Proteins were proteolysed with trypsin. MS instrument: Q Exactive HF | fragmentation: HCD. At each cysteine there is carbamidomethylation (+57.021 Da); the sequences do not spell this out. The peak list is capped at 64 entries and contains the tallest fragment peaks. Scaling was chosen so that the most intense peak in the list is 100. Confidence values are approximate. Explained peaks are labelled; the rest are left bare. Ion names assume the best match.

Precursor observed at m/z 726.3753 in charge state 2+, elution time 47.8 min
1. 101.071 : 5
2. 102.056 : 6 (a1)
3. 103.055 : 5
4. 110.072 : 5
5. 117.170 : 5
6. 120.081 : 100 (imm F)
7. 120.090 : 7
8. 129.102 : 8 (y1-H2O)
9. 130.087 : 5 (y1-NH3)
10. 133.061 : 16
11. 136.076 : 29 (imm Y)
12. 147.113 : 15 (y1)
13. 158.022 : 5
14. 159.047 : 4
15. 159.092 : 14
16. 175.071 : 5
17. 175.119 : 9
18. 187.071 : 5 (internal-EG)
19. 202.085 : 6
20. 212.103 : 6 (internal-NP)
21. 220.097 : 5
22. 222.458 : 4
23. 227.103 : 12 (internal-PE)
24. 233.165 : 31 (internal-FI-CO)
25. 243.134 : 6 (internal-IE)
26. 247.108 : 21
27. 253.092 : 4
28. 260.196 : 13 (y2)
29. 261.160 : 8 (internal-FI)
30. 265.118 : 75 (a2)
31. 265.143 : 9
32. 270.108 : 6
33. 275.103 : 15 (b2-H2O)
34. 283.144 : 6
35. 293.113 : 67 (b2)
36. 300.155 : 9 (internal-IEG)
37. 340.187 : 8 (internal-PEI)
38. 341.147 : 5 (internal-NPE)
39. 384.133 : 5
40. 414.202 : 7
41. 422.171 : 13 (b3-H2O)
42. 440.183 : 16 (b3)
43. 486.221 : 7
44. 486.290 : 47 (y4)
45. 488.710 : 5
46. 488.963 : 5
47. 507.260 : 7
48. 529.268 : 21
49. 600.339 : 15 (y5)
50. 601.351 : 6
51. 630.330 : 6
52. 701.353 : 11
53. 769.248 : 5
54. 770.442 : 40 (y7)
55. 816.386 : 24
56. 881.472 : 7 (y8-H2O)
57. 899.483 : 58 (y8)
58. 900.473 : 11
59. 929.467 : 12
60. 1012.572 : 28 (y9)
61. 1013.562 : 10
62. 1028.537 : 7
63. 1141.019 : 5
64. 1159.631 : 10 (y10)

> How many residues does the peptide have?
Its length is 12 residues.

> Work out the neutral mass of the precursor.
Result 1450.736 Da; calc: (m/z − 1.00728) × 2.

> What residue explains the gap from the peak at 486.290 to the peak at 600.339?
Here the gap is 114.049, a match for asparagine (N) with its residue mass of 114.043.

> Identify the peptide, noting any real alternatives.
EYFIEGLNPEIK
Assignment confidence: 99%

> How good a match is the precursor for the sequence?
Calculated m/z 726.3745 implies an error of +1.1 ppm.

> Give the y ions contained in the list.
y1, y2, y4, y5, y7, y8, y9 and y10.